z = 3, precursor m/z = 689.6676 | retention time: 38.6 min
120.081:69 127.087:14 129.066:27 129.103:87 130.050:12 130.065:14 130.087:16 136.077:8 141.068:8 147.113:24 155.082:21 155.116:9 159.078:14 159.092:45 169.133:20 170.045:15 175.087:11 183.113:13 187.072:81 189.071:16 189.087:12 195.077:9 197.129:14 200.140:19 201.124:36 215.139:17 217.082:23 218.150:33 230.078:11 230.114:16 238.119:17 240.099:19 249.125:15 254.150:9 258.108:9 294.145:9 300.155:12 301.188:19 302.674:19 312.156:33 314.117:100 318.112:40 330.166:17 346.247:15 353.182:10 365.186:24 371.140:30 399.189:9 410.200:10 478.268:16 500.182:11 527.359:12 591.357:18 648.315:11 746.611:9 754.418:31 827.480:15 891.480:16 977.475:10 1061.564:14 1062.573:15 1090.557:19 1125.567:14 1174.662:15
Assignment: [Gln->pyro-Glu]-QAMGELSELSFHYLIM[Oxidation]AK
Match confidence: 99%
Modifications: cyclisation to pyroglutamate on the N-terminus and oxidation on M16
Calculated monoisotopic mass: 2065.9853 Da
Error: -2.1 ppm
Bond coverage: 10 of 17
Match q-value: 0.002
Protein match: Pregnancy zone protein (PZP, P20742)
Observed mass: 2065.981 Da
Order not fixed by the main ion series: Q1-M3, L6-F11
Peak identities:
- 147.11: y1
- 218.15: y2
- 365.19: y3
- 478.27: y4
- 591.36: y5
- 754.42: y6
- 891.48: y7
- 314.12: b3
- 371.14: b4
- 500.18: b5
- 129.10: y1-H2O
- 130.09: y1-NH3
- 200.14: y2-H2O
- 201.12: y2-NH3
- 301.19: y3-CH4SO
- 527.36: y5-CH4SO
- 827.48: y7-CH4SO
- 1174.66: y10-CH4SO
- 155.08: a2
- 300.16: internal GEL
- 312.16: internal ELS-H2O
- 318.11: internal MGE
- 330.17: internal ELS
- 120.08: F immonium
- 136.08: Y immonium

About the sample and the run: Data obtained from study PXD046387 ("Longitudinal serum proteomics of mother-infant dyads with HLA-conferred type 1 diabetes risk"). Organism: Homo sapiens. Serum diluted in 8 M urea, reduced (DTT), alkylated (IAA), trypsin digested, SepPak desalted; 500 ng on EASY-nLC 1200 with 40 cm C18 column, Q Exactive HF, data-dependent top-15 HCD. Recorded for this sample: material: serum; clinical group: HLA-conferred type 1 diabetes risk; time: time of delivery. Digestion: trypsin. Acquisition details: instrument Q Exactive HF, fragmentation HCD.